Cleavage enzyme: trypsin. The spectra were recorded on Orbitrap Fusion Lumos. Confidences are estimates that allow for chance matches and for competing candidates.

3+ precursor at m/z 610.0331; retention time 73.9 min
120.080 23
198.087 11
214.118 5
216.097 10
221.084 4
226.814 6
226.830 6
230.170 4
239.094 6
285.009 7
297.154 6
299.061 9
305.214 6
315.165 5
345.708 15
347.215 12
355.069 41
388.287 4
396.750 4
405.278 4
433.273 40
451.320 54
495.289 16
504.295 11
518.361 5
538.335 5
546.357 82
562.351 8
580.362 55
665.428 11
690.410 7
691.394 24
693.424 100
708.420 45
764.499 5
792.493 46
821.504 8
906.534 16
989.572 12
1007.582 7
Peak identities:
451.320  y1 +K(+304.21)
580.362  y2 +E
708.420  y3 +Q
821.504  y4 +L
433.273  b1 +(+304.21)-Q
546.357  b2 +L
693.424  b3 +F
792.493  b4 +V
906.534  b5 +N
1007.582  b6 +T
562.351  y2-H2O
690.410  y3-H2O
691.394  y3-NH3
345.708  y3-H2O^2+
989.572  b6-H2O
405.278  a1
518.361  a2
665.428  a3
764.499  a4
198.087  int NT-H2O
214.118  int VN
216.097  int NT
297.154  int VNT-H2O
315.165  int VNT
120.080  immonium F
305.214  cleaved tag
Proposed peptide: (+304.21)-QLFVNTLQEK(+304.21)
Est. probability: 99%
Formula: C71[13C]14H140N16[15N]4O23
Matched intensity: 82%
Residues whose order the peaks leave open: none